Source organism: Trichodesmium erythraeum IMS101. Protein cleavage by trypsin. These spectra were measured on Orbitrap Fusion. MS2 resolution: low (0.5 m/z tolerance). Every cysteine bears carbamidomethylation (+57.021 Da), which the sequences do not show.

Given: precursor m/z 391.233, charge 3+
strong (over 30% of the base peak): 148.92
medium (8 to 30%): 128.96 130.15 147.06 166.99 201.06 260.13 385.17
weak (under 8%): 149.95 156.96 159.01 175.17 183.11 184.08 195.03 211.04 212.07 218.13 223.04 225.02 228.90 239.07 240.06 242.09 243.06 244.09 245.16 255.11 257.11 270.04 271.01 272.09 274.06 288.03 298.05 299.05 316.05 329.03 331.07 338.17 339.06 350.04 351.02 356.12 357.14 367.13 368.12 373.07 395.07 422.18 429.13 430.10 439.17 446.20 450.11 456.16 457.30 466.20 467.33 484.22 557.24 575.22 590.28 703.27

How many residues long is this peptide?
The peptide is 9 residues long.

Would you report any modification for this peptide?
No, nothing to report.

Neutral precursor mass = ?
1170.677 Da, from (m/z − 1.00728) × 3.

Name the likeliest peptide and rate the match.
- KQQVIEWLK - very strong, 99%

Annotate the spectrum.
147.06 (y1 +K) | 260.13 (y2 +L) | 446.20 (y3 +W) | 575.22 (y4 +E) | 257.11 (b2 +KQ) | 385.17 (b3 +Q) | 484.22 (b4 +V) | 239.07 (b2-H2O) | 367.13 (b3-H2O) | 128.96 (b2(2+) or y1-H2O) | 159.01 (imm. W)

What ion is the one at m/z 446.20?
Ion y3 is the peak at m/z 446.20: the last 3 residues (WLK), charge 1+.